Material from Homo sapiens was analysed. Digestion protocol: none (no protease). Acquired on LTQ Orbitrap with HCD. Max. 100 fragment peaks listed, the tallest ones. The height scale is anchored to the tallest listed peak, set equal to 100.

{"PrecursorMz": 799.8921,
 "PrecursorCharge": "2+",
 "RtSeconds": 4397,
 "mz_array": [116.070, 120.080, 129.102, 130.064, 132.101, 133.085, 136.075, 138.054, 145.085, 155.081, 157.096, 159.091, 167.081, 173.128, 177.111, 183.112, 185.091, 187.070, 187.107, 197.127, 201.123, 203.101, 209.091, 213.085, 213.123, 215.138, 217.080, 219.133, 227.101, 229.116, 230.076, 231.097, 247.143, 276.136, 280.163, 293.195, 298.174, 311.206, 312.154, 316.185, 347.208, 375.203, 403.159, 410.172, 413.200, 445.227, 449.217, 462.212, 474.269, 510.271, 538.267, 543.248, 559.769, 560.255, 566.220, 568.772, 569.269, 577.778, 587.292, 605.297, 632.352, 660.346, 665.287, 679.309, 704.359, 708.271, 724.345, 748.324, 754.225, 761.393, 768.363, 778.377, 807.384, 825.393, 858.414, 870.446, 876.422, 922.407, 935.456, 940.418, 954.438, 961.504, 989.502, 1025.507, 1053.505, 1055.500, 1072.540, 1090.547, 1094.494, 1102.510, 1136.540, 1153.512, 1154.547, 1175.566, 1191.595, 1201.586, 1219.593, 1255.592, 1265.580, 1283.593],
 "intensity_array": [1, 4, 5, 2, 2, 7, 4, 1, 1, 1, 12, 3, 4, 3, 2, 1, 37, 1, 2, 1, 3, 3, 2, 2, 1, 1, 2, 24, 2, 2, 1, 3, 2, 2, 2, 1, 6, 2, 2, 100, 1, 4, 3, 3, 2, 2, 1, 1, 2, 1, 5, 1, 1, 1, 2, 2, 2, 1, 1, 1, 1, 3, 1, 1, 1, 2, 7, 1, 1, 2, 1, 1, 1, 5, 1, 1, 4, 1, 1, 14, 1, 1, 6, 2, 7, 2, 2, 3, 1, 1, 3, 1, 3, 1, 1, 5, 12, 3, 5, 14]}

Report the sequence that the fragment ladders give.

The precursor at m/z 799.8921, charge 2+, has a neutral mass of 1597.770 Da.

The y series is read from the C-terminus and starts from water plus a proton (19.018):
y1 132.101: +113.083 = L/I
y2 219.133: +87.032 = S
y3 316.185: +97.052 = P
y4 445.227: +129.042 = E
What remains between the final y ion and the whole peptide (MH+)? 1153.55 = a gap (residues unknown)

b series, read from the N-terminus, beginning at a proton (1.007):
b2 276.136: +275.129 = a mass that would fit F + Q, or K + M(+15.99)
b3 375.203: +99.067 = V
b4 538.267: +163.064 = Y
b5 724.345: +186.078 = W
b6 825.393: +101.048 = T
b7 940.418: +115.025 = D
b8 1053.505: +113.087 = L/I
b9 1154.547: +101.042 = T
b10 1283.593: +129.046 = E
Beyond the last b ion, up to the whole peptide (MH+, less water): 297.17 = a gap (residues unknown)

So far the sequence reads {275.129}VYWTDLTEPSL, with masses in place of the unread parts. Leu and Ile weigh the same, so both are written L.

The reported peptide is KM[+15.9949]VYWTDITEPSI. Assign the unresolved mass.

- KM[+15.9949]: calculated 275.130, observed 275.129
The peptide's calculated mass is 1597.770 Da.

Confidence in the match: firm
Fragment matches:
mz,ion
132.101,y1
136.075,imm. Y
157.096,int PS-CO
159.091,imm. W
167.081,int PS-H2O
185.091,int PS
197.127,int IT-H2O
201.123,y2-H2O
203.101,int TE-CO
209.091,int EP-H2O
213.085,int TE-H2O
215.138,int IT
217.080,int TD
219.133,y2
227.101,int EP
229.116,int DI
231.097,int TE
276.136,b2
298.174,y3-H2O
311.206,b3-CH4SO
316.185,y3
347.208,a3
375.203,b3
403.159,int WTD
410.172,int M[+15.9949]VY
413.200,b6^2
445.227,y4
449.217,int VYW
474.269,b4-CH4SO
510.271,a4
538.267,b4
566.220,int YWTD
568.772,b9-H2O^2
569.269,b9-NH3^2
577.778,b9^2
660.346,b5-CH4SO
724.345,b5
761.393,b6-CH4SO
807.384,b6-H2O
825.393,b6
876.422,b7-CH4SO
922.407,b7-H2O
940.418,b7
989.502,b8-CH4SO
1025.507,a8
1053.505,b8
1090.547,b9-CH4SO
1136.540,b9-H2O
1154.547,b9
1219.593,b10-CH4SO
1255.592,a10
1265.580,b10-H2O
1283.593,b10